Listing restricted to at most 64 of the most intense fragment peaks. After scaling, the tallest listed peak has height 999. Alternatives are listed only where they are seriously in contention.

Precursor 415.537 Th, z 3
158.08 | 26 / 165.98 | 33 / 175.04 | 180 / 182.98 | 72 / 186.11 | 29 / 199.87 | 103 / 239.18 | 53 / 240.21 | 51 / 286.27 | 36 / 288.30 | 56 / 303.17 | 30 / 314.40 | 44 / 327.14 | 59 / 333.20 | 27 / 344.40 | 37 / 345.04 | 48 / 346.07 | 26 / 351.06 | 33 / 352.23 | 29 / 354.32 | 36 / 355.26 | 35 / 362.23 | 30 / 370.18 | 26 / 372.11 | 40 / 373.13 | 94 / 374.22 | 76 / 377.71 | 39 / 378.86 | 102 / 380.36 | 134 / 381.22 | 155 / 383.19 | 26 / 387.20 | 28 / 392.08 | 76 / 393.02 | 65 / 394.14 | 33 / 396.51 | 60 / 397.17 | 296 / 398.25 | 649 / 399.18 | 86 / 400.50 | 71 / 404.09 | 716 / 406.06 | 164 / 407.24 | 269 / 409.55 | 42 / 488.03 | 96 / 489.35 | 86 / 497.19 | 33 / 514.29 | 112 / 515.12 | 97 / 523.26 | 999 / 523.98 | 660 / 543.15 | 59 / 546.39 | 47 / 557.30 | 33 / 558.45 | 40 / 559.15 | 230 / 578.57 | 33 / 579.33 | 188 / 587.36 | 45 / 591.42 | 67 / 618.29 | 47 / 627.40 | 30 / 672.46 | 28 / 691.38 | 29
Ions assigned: 175.04 is y1, 303.17 is y2, 489.35 is y4, 618.29 is y5, 488.03 is y8++, 523.26 is y9++, 199.87 is b2, 627.40 is b6, 378.86 is b7++, 514.29 is y9-H2O++
Rank 1: AQARAEEDAQR (99%)
Calculated mass: 1243.5905 Da
Intensity explained: 25%
From protein: Plectin (Plec, Q9QXS1)
Position in protein: 2540-2550
Measured neutral mass: 1243.589 Da
Residues the ladder does not order: A1-Q2, R4-E6, D8-A9

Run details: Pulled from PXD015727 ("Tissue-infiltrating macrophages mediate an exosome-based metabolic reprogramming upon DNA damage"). The sample derives from Mus musculus. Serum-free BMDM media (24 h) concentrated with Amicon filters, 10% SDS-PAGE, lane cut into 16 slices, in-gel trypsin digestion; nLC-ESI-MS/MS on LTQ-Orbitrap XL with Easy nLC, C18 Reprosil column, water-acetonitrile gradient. Digestion protease: trypsin. Fragment m/z values are accurate only to about 0.5.